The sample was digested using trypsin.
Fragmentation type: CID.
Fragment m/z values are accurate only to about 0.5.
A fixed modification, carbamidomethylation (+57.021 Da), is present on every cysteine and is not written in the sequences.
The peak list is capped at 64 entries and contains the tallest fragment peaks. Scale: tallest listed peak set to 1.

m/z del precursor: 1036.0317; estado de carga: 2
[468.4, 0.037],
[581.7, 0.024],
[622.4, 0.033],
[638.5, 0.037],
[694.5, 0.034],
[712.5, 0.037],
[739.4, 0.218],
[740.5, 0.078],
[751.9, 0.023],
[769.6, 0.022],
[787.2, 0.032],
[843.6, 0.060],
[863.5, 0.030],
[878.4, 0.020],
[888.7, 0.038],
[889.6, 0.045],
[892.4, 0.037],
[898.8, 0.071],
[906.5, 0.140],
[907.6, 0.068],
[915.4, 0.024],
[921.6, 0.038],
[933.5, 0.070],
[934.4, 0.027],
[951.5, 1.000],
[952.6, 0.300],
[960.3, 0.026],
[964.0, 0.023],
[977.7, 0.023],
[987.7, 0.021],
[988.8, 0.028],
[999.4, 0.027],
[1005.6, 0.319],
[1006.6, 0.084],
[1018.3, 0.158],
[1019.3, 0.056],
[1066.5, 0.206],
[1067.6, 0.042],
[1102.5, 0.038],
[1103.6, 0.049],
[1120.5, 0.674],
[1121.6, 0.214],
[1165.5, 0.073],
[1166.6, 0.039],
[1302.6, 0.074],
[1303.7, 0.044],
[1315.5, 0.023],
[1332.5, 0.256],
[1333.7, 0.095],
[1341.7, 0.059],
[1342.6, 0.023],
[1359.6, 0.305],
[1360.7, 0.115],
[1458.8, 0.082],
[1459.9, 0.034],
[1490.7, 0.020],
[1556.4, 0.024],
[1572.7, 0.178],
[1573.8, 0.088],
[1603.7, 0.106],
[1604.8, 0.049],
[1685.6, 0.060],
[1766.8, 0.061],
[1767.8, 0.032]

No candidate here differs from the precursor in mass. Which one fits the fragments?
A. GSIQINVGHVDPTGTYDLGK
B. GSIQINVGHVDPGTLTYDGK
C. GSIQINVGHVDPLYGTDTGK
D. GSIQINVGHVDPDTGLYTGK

Choose D, GSIQINVGHVDPDTGLYTGK. How many b and y ions does each candidate match? 19 for A, 18 for B, 19 for C and 25 for D.

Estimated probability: 99%
What each peak is:
| m/z | ion |
|---|---|
| 638.5 | y6 |
| 694.5 | b7-H2O |
| 712.5 | b7 |
| 739.4 | y7 |
| 740.5 | y7 isotope |
| 843.6 | y16(2+) |
| 878.4 | a9 |
| 906.5 | b9 |
| 933.5 | y9-H2O |
| 951.5 | y9 |
| 952.6 | y9 isotope |
| 964.0 | y18(2+) |
| 1005.6 | b10 |
| 1006.6 | b10 isotope |
| 1066.5 | y10 |
| 1067.6 | y10 isotope |
| 1102.5 | b11-H2O |
| 1103.6 | b11-NH3 |
| 1120.5 | b11 |
| 1121.6 | b11 isotope |
| 1165.5 | y11 |
| 1166.6 | y11 isotope |
| 1302.6 | y12 |
| 1303.7 | y12 isotope |
| 1315.5 | b13-NH3 |
| 1332.5 | b13 |
| 1333.7 | b13 isotope |
| 1341.7 | y13-H2O |
| 1359.6 | y13 |
| 1360.7 | y13 isotope |
| 1458.8 | y14 |
| 1459.9 | y14 isotope |
| 1490.7 | b15 |
| 1572.7 | y15 |
| 1573.8 | y15 isotope |
| 1603.7 | b16 |
| 1604.8 | b16 isotope |
| 1766.8 | b17 |
| 1767.8 | b17 isotope |